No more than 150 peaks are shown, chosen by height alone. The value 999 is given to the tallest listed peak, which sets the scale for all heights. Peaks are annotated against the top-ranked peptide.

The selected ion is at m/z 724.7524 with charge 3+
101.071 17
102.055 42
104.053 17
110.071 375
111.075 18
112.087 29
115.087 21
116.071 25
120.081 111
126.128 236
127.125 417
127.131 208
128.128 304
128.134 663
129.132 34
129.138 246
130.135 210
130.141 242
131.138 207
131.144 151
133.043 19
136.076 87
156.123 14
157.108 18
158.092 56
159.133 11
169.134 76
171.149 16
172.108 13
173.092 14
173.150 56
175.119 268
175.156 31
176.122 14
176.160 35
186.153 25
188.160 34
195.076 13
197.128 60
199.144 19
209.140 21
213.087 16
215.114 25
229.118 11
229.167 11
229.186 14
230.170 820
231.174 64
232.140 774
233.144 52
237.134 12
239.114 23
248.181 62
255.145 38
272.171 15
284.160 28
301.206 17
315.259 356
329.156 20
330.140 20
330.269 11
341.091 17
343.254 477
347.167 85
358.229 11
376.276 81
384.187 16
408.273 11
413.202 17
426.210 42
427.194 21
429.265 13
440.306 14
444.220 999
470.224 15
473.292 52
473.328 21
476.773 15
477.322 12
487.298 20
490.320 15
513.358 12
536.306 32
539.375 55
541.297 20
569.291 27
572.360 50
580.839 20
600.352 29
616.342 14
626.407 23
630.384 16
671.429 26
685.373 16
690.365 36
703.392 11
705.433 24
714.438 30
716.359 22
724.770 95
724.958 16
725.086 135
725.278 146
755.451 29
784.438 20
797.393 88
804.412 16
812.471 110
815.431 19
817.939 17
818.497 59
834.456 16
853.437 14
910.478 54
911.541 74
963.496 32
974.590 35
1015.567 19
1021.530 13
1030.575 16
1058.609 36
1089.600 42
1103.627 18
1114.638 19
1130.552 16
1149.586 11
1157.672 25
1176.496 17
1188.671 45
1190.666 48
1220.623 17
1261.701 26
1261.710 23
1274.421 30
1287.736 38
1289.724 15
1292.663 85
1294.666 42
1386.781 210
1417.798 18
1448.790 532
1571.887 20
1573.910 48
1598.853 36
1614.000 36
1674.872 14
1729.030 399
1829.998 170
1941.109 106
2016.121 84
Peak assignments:
| m/z | ion |
|---|---|
| 175.119 | y1 |
| 232.140 | y2 |
| 347.167 | y3 |
| 444.220 | y4 |
| 1015.567 | y7 |
| 1114.638 | y8 |
| 1261.710 | y9 |
| 1417.798 | y11 |
| 1829.998 | y15 |
| 343.254 | b1 |
| 440.306 | b2 |
| 539.375 | b3 |
| 626.407 | b4 |
| 755.451 | b5 |
| 812.471 | b6 |
| 911.541 | b7 |
| 1058.609 | b8 |
| 1157.672 | b9 |
| 1614.000 | b11 |
| 1729.030 | b12 |
| 1941.109 | b14 |
| 157.108 | y1-H2O |
| 158.092 | y1-NH3 |
| 215.114 | y2-NH3 |
| 329.156 | y3-H2O |
| 330.140 | y3-NH3 |
| 426.210 | y4-H2O |
| 427.194 | y4-NH3 |
| 315.259 | a1 |
| 169.134 | int PV-CO |
| 171.149 | int VV-CO |
| 197.128 | int PV |
| 199.144 | int VV |
| 213.087 | int DP |
| 284.160 | int PVS |
| 413.202 | int PVSE |
| 470.224 | int PVSEG |
| 473.292 | int K(+229.16)D |
| 569.291 | int PVSEGV |
| 572.360 | int VK(+229.16)D |
| 671.429 | int VVK(+229.16)D |
| 685.373 | int K(+229.16)DPN(+0.98) |
| 102.055 | immonium E |
| 112.087 | immonium R-NH3 |
| 120.081 | immonium F |
| 230.170 | tag ion |
| 126.128 | tag reporter |
| 127.125 | tag reporter |
| 127.131 | tag reporter |
| 128.128 | tag reporter |
| 128.134 | tag reporter |
| 129.132 | tag reporter |
| 129.138 | tag reporter |
| 130.135 | tag reporter |
| 130.141 | tag reporter |
| 131.138 | tag reporter |
| 131.144 | tag reporter |
| 176.122 | y1 13C |
| 231.174 | tag ion 13C |
| 233.144 | y2 13C |
Candidate: (+229.16)-LPVSEGVFVVK(+229.16)DPN(+0.98)GR
Reliability: 99%
Mods: a TMT 6/10/11-plex tag on the N-terminus, a TMT 6/10/11-plex tag on K11 and deamidation on N14; Formula: C93[13C]8H164N22[15N]2O28; Intensity explained: 70%; Source protein: Lysosomal alpha-mannosidase (MAN2B1, O00754); Location: 528-543; Protein's organism: Homo sapiens; Neutral mass: 2171.235 Da

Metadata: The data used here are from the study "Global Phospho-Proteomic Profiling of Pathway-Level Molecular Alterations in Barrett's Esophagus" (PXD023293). This one is from Homo sapiens. The digestion used trypsin. Acquired on Q Exactive HF-X. These are deconvoluted peaks, so an ion of higher charge, the precursor included, can appear at its 1+ m/z.